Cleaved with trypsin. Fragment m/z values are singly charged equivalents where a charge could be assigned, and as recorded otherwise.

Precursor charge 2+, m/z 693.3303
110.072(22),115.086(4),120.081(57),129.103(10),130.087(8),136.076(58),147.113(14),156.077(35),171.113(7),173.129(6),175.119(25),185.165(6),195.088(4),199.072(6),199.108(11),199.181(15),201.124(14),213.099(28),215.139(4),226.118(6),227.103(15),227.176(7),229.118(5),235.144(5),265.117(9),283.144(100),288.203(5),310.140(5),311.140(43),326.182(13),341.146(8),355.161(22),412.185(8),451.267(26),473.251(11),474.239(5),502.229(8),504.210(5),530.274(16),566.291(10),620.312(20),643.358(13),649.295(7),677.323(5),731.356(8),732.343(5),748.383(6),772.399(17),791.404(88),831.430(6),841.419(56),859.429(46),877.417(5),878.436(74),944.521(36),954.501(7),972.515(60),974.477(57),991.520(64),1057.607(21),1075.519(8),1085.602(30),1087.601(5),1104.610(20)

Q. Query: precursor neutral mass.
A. M = (m/z − 1.00728) × 2 = 1384.646 Da.

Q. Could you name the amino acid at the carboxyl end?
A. H, that is, histidine.

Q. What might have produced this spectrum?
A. FYTPEQFFLGH (99%)

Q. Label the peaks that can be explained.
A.
| m/z | ion |
|---|---|
| 110.07 | imm. H |
| 120.08 | imm. F |
| 136.08 | imm. Y |
| 156.08 | y1 |
| 195.09 | y2-H2O |
| 213.10 | y2 |
| 283.14 | a2 |
| 311.14 | b2 |
| 326.18 | y3 |
| 355.16 | PEQ internal |
| 412.19 | b3 |
| 473.25 | y4 |
| 502.23 | PEQF internal |
| 620.31 | y5 |
| 649.30 | PEQFF internal |
| 731.36 | y6-NH3 |
| 748.38 | y6 |
| 877.42 | y7 |
| 974.48 | y8 |
| 1075.52 | y9 |

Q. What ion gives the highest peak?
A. m/z 283.144 is identified as a2, representing the first 2 residues (FY), charge 1+, minus CO.

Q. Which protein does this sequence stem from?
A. Uncharacterized protein F21D5.5 (LOC118268847, A0A9R0D3Z9, Spodoptera frugiperda), residues 326 to 336; number of other genes with the same peptide: 2.

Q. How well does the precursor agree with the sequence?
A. The error is +0.6 ppm relative to the theoretical m/z of 693.3299.

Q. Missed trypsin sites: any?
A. None were missed.